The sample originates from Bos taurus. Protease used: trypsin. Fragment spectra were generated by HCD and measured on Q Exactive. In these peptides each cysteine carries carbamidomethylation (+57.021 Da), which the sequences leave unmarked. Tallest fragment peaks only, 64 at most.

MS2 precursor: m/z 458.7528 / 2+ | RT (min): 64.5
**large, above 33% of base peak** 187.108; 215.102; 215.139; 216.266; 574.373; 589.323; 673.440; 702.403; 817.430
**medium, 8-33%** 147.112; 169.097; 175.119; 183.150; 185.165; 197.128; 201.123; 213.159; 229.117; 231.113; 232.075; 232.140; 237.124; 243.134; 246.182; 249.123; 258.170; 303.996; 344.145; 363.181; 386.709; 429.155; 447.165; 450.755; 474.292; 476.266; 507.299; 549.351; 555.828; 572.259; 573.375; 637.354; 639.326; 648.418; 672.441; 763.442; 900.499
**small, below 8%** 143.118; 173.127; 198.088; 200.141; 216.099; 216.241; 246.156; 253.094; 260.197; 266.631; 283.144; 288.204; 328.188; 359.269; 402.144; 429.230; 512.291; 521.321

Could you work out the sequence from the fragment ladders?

The precursor ion at m/z 458.7528 carries charge 2+, so its neutral mass is 915.491 Da.

y fragments, read from the C-terminus, starting with one water and one proton (19.018):
y1 147.112: +128.094 = K
y2 246.182: +99.070 = V
y3 359.269: +113.087 = L/I
y4 474.292: +115.023 = D
y5 589.323: +115.031 = D
y6 702.403: +113.080 = L/I
y7 817.430: +115.027 = D
Delta mass, final y ion to intact peptide (MH+): 99.07 = V

b series, read from the N-terminus, starting from a proton (1.007):
b2 215.102: +214.095 = possibly D + V (order not shown)
b3 328.188: +113.086 = L/I

The matching sequence is VDIDDLVK, which has a calculated mass of 915.491 Da. The ladders do not distinguish L from I.

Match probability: 0.99
Interpreted peaks: y(1) (147.112) | y(2) (246.182) | y(3) (359.269) | y(4) (474.292) | y(5) (589.323) | y(6) (702.403) | y(7) (817.430) | b(2) (215.102) | b(3) (328.188) | a(2) (187.108) | internal-DID (344.145)